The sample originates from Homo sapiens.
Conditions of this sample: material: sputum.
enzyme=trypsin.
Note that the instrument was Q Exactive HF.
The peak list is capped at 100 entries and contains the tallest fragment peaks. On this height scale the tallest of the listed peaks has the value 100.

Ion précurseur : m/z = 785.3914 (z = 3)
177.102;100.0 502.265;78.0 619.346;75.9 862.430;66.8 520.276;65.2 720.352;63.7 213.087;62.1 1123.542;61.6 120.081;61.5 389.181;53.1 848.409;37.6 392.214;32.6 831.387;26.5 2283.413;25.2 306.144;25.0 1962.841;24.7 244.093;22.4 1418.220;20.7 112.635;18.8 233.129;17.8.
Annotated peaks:
120.081: immonium F
177.102: a(1)
244.093: internal QD
306.144: b(2)
389.181: b(3)-18
392.214: y(4)
502.265: b(4)-18
520.276: b(4)
619.346: b(5)
720.352: y(7)
831.387: y(8)-17
848.409: y(8)
862.430: b(7)
1123.542: y(10)
Plausible peptides: {"[Carbamidomethyl]-FTTLVQDLANAFQQEAQTSGK": "very weak"}
Observed mass: 2353.152 Da